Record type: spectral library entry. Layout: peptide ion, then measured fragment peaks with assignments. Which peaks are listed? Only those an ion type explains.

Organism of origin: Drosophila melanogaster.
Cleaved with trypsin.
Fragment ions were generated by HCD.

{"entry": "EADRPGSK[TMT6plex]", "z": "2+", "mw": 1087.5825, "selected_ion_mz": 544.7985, "peaks": [[102.055, 7, "a1+"], [112.087, 26, "Imm-R-NH3"], [155.081, 29, "int(PG)"], [173.092, 30, "a2+"], [183.077, 24, "b2-H2O+"], [187.071, 10, "int(AD)"], [201.087, 9, "b2+"], [230.170, 59, "cleaved tag"], [242.113, 9, "int(PGS)"], [298.103, 15, "b3-H2O+"], [309.195, 7, "y4++"], [343.173, 5, "int(ADR)"], [376.276, 21, "y1+"], [378.732, 8, "y5-NH3++"], [387.245, 14, "y5++"], [444.220, 14, "a4+"], [454.204, 5, "b4-H2O+"], [455.188, 6, "b4-NH3+"], [463.307, 23, "y2+"], [472.215, 30, "b4+"], [480.277, 5, "y7++"], [520.329, 53, "y3+"], [617.382, 100, "y4+"], [685.326, 4, "a7+"], [713.322, 10, "b7+"], [756.456, 5, "y5-NH3+"]]}
Probability: 99%